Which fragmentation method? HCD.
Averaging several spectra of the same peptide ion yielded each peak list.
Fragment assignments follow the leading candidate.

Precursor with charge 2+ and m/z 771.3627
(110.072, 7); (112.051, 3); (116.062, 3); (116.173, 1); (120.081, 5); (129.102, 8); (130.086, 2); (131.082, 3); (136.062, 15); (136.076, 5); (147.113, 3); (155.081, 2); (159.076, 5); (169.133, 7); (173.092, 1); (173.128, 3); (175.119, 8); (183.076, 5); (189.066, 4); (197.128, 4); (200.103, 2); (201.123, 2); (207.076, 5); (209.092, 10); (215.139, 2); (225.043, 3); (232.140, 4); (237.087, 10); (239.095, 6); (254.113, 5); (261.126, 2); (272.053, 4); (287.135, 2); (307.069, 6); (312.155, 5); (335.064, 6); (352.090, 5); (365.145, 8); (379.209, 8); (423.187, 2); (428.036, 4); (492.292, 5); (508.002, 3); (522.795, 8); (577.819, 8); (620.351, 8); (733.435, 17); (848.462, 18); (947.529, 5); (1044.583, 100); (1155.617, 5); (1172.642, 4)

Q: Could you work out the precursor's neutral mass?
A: Neutral mass = 2 × (m/z − 1.00728) = 1540.711 Da.

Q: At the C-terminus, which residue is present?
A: R = arginine.

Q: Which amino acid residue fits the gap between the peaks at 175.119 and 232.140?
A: Observed difference: 57.021. Matching residue: glycine (G). Residue mass: 57.021.

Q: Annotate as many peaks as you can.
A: 175.119 (y(1)); 232.140 (y(2)); 379.209 (y(3)); 492.292 (y(4)); 620.351 (y(5)); 733.435 (y(6)); 848.462 (y(7)); 947.529 (y(8)); 1044.583 (y(9)); 522.795 (y(9)++); 1172.642 (y(10)); 1155.617 (y(10)-NH3); 577.819 (y(10)-H2O++); 169.133 (int. PV-CO); 197.128 (int. PV); 200.103 (int. AQ); 312.155 (int. PVD); 120.081 (imm(F))

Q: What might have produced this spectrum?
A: MS(ph)AQPVDIQIFGR
Confidence: almost certain, 99%

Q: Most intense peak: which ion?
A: Peak at m/z 1044.583, assigned y(9): the last 9 residues (PVDIQIFGR), charge 1+.

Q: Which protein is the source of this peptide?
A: Cell division protein ZapA (zapA, P0ADS2), residues 1 to 13.